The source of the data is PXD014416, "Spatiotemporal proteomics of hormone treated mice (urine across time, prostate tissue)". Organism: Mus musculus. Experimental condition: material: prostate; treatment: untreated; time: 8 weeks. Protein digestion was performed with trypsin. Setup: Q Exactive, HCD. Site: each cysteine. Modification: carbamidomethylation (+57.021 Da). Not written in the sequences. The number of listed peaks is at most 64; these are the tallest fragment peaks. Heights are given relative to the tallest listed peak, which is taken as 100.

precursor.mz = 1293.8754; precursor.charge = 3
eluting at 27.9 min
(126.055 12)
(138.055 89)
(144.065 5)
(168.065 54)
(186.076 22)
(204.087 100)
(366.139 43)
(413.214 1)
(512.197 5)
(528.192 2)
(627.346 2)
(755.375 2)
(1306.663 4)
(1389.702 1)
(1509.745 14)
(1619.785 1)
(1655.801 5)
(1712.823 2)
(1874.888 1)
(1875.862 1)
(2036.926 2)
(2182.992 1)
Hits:
  TYNTSITIHEK carrying about 2571 Da of N-glycan of unsettled composition, taking the precursor as the M+2 isotope peak	0.90
Observed mass: 3878.604 Da
Ion assignments:
- 204.087: oxonium HexNAc
- 138.055: oxonium HexNAc fragment
- 168.065: oxonium HexNAc-2H2O
- 366.139: oxonium HexHexNAc
- 186.076: oxonium HexNAc-H2O
- 1509.745: Y1
- 144.065: oxonium HexNAc fragment
- 1655.801: Y1+Fuc
- 512.197: oxonium HexHexNAcFuc
- 1306.663: Y0
- 2036.926: Y4
- 1712.823: Y2
- 755.375: Y1++
- 528.192: oxonium Hex2HexNAc
- 627.346: y5
- 1874.888: Y3
- 413.214: y3